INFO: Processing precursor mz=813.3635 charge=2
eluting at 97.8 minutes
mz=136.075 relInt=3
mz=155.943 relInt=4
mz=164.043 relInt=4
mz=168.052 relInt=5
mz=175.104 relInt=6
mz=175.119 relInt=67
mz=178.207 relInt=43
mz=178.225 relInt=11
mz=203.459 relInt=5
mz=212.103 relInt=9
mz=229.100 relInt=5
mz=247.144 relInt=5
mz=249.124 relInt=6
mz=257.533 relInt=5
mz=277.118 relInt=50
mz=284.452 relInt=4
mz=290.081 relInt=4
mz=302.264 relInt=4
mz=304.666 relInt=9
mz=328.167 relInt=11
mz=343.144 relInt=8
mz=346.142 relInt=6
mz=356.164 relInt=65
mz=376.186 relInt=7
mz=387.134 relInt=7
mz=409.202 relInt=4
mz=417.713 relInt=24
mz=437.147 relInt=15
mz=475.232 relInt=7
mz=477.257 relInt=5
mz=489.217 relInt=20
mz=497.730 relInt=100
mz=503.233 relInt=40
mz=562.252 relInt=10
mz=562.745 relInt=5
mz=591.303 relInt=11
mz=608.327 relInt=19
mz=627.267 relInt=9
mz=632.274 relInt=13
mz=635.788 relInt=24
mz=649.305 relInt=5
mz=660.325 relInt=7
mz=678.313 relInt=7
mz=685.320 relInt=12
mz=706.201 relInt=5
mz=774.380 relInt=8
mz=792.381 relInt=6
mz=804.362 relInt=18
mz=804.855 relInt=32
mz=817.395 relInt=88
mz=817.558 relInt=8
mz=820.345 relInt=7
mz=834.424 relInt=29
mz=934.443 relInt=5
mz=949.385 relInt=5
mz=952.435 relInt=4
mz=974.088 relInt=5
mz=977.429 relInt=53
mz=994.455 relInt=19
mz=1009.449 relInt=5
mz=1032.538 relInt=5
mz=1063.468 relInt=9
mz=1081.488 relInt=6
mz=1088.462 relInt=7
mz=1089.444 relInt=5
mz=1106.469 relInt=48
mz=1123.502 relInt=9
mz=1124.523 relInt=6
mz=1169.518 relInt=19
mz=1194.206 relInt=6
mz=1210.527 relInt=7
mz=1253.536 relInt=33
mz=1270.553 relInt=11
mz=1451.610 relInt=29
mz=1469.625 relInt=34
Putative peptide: C[Pyro-carbamidomethyl]LVFEC[Carbamidomethyl]PENYRR
Estimated probability: 75%
Measured neutral mass: 1624.712 Da
Matched peaks:
y1 175.119
y4 608.327
y6 834.424
y6 2+ 417.713
y7 994.455
y7 2+ 497.730
y8 1123.502
y8 2+ 562.252
y9 1270.553
y9 2+ 635.788
y10 2+ 685.320
b3 356.164
b4 503.233
b5 632.274
b11 1451.610
y3-NH3 477.257
y4-NH3 591.303
y6-NH3 817.395
y6-NH3 2+ 409.202
y7-NH3 977.429
y7-NH3 2+ 489.217
y8-NH3 1106.469
y9-NH3 1253.536
y9-NH3 2+ 627.267
a2 229.100
a3 328.167
precursor-H2O 2+ 804.362
precursor-NH3 2+ 804.855
int. VF 247.144
int. FE-CO 249.124
int. FE 277.118
int. EC[Carbamidomethyl] 290.081
int. VFE 376.186
int. EC[Carbamidomethyl]P 387.134
int. FEC[Carbamidomethyl] 437.147
immonium Y 136.075

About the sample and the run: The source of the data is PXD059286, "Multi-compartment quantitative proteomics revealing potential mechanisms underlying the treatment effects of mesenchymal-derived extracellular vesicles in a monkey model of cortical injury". Sample: Macaca mulatta. Recorded for this sample: material: depleted plasma; health: cortical injury of primary motor cortex; time: 14 days after injury (before second infusion). Cleavage enzyme: trypsin. Instrument: Orbitrap Fusion Lumos (fragmentation by HCD).